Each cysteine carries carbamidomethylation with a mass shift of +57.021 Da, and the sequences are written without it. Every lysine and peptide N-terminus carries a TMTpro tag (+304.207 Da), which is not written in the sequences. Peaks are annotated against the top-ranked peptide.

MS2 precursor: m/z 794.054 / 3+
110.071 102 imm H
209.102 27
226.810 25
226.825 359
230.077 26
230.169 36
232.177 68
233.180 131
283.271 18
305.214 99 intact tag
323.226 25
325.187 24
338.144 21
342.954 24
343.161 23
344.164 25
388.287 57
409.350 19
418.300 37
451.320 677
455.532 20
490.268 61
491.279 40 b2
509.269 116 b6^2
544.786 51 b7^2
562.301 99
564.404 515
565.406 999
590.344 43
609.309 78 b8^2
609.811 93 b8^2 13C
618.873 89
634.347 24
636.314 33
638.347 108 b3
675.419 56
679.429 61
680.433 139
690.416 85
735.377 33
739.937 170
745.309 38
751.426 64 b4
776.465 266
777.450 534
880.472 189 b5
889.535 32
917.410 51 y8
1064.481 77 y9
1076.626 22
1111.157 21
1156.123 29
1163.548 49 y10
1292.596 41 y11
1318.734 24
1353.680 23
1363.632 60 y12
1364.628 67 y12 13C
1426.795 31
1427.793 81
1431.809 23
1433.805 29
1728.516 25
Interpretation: DAFLEHAEVFGNYYGTSR [almost certain]
Formula: C102[13C]7H155N25[15N]2O33
Bond coverage: 9 of 17
Residues the ladder does not order: D1-A2, G11-R18

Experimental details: Proteins were digested with trypsin. Measurements were performed with Orbitrap Fusion Lumos as the instrument.